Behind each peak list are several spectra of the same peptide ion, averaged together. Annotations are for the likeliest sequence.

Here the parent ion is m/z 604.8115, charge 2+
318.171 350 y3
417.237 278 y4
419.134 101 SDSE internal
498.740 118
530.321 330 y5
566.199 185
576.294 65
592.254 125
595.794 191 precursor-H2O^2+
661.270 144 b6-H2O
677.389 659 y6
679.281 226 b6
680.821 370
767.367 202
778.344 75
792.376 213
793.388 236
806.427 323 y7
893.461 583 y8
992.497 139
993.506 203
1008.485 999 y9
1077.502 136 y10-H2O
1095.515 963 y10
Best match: LSDSEFLVGNK
Est. probability: 99%
Molecular formula: C53H85N13O19
Calculated mass: 1207.6085 Da
Order not shown by the fragments: G9-K11

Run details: Material from Zea mays was analysed. Peptide fragmentation: CID.